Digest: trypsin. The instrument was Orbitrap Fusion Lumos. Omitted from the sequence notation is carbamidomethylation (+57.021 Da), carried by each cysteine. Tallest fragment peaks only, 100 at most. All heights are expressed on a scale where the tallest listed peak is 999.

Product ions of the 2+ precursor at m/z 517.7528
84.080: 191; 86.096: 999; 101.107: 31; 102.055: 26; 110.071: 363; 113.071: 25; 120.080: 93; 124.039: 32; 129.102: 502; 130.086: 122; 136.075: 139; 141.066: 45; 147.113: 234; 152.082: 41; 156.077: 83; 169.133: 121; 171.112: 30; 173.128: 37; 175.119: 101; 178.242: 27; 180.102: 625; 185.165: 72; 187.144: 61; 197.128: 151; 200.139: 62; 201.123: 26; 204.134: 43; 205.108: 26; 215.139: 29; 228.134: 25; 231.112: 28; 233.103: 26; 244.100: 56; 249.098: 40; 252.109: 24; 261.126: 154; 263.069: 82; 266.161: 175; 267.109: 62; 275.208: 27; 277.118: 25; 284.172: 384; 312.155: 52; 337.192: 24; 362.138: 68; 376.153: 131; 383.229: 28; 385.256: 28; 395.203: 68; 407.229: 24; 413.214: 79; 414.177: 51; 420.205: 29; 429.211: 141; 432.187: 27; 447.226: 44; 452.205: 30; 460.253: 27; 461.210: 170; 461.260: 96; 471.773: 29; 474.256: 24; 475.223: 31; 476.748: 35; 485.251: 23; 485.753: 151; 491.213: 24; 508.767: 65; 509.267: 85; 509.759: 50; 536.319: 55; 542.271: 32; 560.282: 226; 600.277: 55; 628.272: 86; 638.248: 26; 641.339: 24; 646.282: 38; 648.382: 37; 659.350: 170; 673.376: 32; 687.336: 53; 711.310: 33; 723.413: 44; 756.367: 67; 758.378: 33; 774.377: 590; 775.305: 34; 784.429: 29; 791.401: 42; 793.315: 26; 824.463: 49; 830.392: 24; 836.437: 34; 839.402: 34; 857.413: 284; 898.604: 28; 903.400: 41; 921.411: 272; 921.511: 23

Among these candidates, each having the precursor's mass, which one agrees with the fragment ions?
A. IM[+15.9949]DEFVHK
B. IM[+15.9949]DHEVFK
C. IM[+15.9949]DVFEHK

(C)

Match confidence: 99%
Annotated peaks: imm(K-NH3) (84.080); imm(L/I) (86.096); imm(K) (101.107); imm(E) (102.055); imm(H) (110.071); imm(F) (120.080); y1-H2O (129.102); y1-NH3 (130.086); y1 (147.113); b2-CH4SO (197.128); internal EH-H2O (249.098); b2 (261.126); internal M[+15.9949]D (263.069); y2-H2O (266.161); internal EH (267.109); internal FE (277.118); y2 (284.172); b3-CH4SO (312.155); internal M[+15.9949]DV (362.138); b3 (376.153); y3-H2O (395.203); y3 (413.214); internal FEH (414.177); y7-CH4SO^2 (429.211); a4 (447.226); y7-H2O^2 (452.205); y7^2 (461.210); b4 (475.223); precursor-CH4SO^2 (485.753); internal DVFE (491.213); y4-H2O (542.271); y4 (560.282); y5-H2O (641.339); y5 (659.350); b6-CH4SO (687.336); y6-H2O (756.367); y6 (774.377); y7-CH4SO (857.413); y7-H2O (903.400); y7 (921.411)